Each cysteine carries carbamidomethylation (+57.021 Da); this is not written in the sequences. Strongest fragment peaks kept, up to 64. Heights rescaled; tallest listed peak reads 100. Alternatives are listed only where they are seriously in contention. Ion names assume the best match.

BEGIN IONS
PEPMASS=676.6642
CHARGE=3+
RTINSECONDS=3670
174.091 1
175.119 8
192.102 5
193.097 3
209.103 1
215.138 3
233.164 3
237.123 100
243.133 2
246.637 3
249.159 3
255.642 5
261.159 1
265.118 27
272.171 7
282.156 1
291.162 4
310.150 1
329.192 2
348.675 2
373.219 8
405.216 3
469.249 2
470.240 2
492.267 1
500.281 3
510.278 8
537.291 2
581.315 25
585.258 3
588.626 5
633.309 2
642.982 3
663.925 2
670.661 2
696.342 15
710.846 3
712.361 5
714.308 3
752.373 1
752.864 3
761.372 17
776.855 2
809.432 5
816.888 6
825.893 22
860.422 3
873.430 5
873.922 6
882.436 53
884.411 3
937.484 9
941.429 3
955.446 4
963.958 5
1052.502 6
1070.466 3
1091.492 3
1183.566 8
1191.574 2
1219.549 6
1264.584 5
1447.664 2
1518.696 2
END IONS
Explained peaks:
m/z 175.12: y1+
m/z 272.17: y2+
m/z 373.22: y3+
m/z 510.28: y4+
m/z 255.64: y4++
m/z 581.32: y5+
m/z 291.16: y5++
m/z 696.34: y6+
m/z 348.68: y6++
m/z 809.43: y7+
m/z 405.22: y7++
m/z 937.48: y9+
m/z 469.25: y9++
m/z 1052.50: y10+
m/z 1264.58: y12+
m/z 710.85: y13++
m/z 761.37: y14++
m/z 825.89: y15++
m/z 882.44: y16++
m/z 588.63: y16+++
m/z 963.96: y17++
m/z 642.98: y17+++
m/z 265.12: b2+
m/z 1091.49: b9+
m/z 1219.55: b11+
m/z 1447.66: b13+
m/z 1518.70: b14+
m/z 492.27: y4-H2O+
m/z 246.64: y4-H2O++
m/z 282.16: y5-H2O++
m/z 752.37: y14-H2O++
m/z 752.86: y14-NH3++
m/z 816.89: y15-H2O++
m/z 873.43: y16-H2O++
m/z 873.92: y16-NH3++
m/z 955.45: y17-NH3++
m/z 237.12: a2+
m/z 670.66: parent-H2O+++
m/z 209.10: int AH
m/z 215.14: int IE-CO
m/z 243.13: int IE
m/z 310.15: int AHT
m/z 500.28: int IETR
Plausible peptides:
1. TYIETRPDDGALDAHTPR	almost certain
Calculated monoisotopic mass: 2026.9708 Da | Error: -0.0 ppm | Protein: Cytochrome c550, putative (SPO1515, Q5LT99) | Organism: Ruegeria pomeroyi | Observed mass: 2026.971 Da | Order not fixed by the main ion series: P7-D8, G10-A11

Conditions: Species listed for the study: Alteromonas macleodii and Ruegeria pomeroyi DSS-3. Sample details: strain: DSS-3; material: cells; medium: acetate. Peptides were generated by digestion with trypsin. The mass spectrometer used for acquisition was Orbitrap Fusion.